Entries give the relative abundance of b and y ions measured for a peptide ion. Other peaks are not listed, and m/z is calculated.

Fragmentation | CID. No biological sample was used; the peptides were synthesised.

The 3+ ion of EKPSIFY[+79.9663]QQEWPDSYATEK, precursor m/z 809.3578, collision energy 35
(377.203 2) <y3>
(448.240 2) <y4>
(455.711 17) <y8++>
(537.239 5) <b8++>
(548.751 19) <y9++>
(555.314 3) <b5>
(601.268 2) <b9++>
(611.304 2) <y5>
(613.272 1) <y10++>
(665.789 8) <b10++>
(677.302 4) <y11++>
(698.336 5) <y6>
(702.382 5) <b6>
(741.331 6) <y12++>
(758.829 30) <b11++>
(862.846 3) <y13++>
(864.869 1) <b13++>
(910.415 100) <y8>
(936.380 4) <y14++>
(945.412 4) <b7>
(989.917 1) <b15++>
(1025.435 1) <b16++>
(1073.470 6) <b8>
(1075.959 3) <b17++>
(1084.964 19) <y17++>
(1096.495 19) <y9>
(1140.480 2) <b18++>
(1201.529 2) <b9>
(1225.537 5) <y10>
(1330.572 8) <b10>
(1516.651 3) <b11>

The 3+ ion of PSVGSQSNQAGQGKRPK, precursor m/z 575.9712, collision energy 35
(185.092 3) <b2>
(284.160 1) <b3>
(341.182 1) <b4>
(400.267 2) <y3>
(528.362 2) <y4>
(542.305 2) <y10++>
(556.273 5) <b6>
(585.821 5) <y11++>
(643.305 1) <b7>
(649.850 7) <y12++>
(693.366 11) <y13++>
(713.442 4) <y6>
(721.877 92) <y14++>
(741.874 4) <b15++>
(770.463 2) <y7>
(771.411 100) <y15++>
(814.927 42) <y16++>

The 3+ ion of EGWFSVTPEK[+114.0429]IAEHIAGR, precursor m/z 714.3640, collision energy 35
(303.178 2) <y3>
(373.151 5) <b3>
(377.204 1) <y7++>
(416.262 2) <y4>
(520.219 2) <b4>
(553.320 5) <y5>
(554.815 3) <y9++>
(607.251 1) <b5>
(619.336 2) <y10++>
(638.304 2) <b10++>
(667.862 27) <y11++>
(682.363 5) <y6>
(694.846 3) <b11++>
(718.386 29) <y12++>
(753.400 6) <y7>
(767.920 17) <y13++>
(794.886 1) <b13++>
(807.367 1) <b7>
(811.436 100) <y14++>
(863.415 1) <b14++>
(866.484 4) <y8>
(884.971 38) <y15++>
(919.957 1) <b15++>
(955.476 1) <b16++>
(978.010 4) <y16++>
(1108.622 1) <y9>

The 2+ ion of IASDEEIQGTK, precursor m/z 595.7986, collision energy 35
(185.128 11) <b2>
(248.160 2) <y2>
(272.160 4) <b3>
(305.182 18) <y3>
(387.187 5) <b4>
(402.709 1) <y7++>
(433.241 16) <y4>
(503.738 20) <y9++>
(516.230 5) <b5>
(539.257 9) <y10++>
(546.325 13) <y5>
(645.273 6) <b6>
(675.367 16) <y6>
(758.357 10) <b7>
(804.410 15) <y7>
(886.415 15) <b8>
(919.437 12) <y8>
(943.437 2) <b9>
(1006.469 100) <y9>
(1044.484 7) <b10>
(1077.506 15) <y10>

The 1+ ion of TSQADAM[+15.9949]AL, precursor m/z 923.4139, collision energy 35
(350.174 4) <y3>
(388.183 3) <b4>
(421.212 7) <y4>
(503.210 10) <b5>
(536.238 9) <y5>
(574.247 24) <b6>
(607.276 11) <y6>
(721.282 67) <b7>
(735.334 1) <y7>
(792.319 100) <b8>
(822.366 3) <y8>

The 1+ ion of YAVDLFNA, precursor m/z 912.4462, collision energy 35
(334.176 2) <b3>
(351.166 2) <y3>
(449.203 12) <b4>
(464.250 5) <y4>
(562.287 39) <b5>
(579.277 7) <y5>
(678.346 12) <y6>
(709.356 100) <b6>
(823.398 59) <b7>

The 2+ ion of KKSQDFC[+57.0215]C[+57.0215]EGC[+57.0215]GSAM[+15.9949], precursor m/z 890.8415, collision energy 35
(381.144 3) <y4>
(472.288 3) <b4>
(541.174 5) <y5>
(587.315 26) <b5>
(598.196 18) <y6>
(700.773 8) <b11++>
(727.239 5) <y7>
(729.284 8) <b12++>
(734.383 18) <b6>
(772.800 26) <b13++>
(808.319 100) <b14++>
(826.794 18) <y14++>
(1047.300 11) <y9>
(1054.444 8) <b8>
(1183.487 29) <b9>
(1194.368 18) <y10>
(1240.509 11) <b10>
(1309.395 5) <y11>
(1400.539 8) <b11>
(1457.561 5) <b12>
(1524.486 8) <y13>
(1544.593 5) <b13>

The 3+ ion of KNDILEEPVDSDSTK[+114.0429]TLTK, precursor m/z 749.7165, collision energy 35
(243.145 4) <b2>
(248.160 8) <y2>
(357.195 5) <b6++>
(358.172 15) <b3>
(361.245 8) <y3>
(403.243 8) <y6++>
(421.716 3) <b7++>
(446.759 16) <y7++>
(462.292 27) <y4>
(470.243 13) <b8++>
(471.256 30) <b4>
(504.272 8) <y8++>
(519.777 10) <b9++>
(547.788 23) <y9++>
(577.290 11) <b10++>
(584.340 32) <b5>
(605.302 32) <y10++>
(620.806 8) <b11++>
(654.836 6) <y11++>
(678.320 16) <b12++>
(703.362 100) <y12++>
(704.430 44) <y5>
(713.383 50) <b6>
(721.836 27) <b13++>
(767.883 12) <y13++>
(772.360 6) <b14++>
(805.478 25) <y6>
(832.405 27) <y14++>
(842.425 70) <b7>
(888.947 47) <y15++>
(892.510 44) <y7>
(893.429 29) <b15++>
(939.478 12) <b8>
(943.953 10) <b16++>
(945.489 41) <y16++>
(1000.495 19) <b17++>
(1003.002 13) <y17++>
(1007.537 23) <y8>
(1038.547 23) <b9>
(1051.018 25) <b18++>
(1060.024 13) <y18++>
(1094.569 21) <y9>
(1153.573 12) <b10>
(1209.596 24) <y10>
(1240.606 5) <b11>
(1308.664 1) <y11>
(1355.633 5) <b12>
(1405.717 4) <y12>
(1442.665 1) <b13>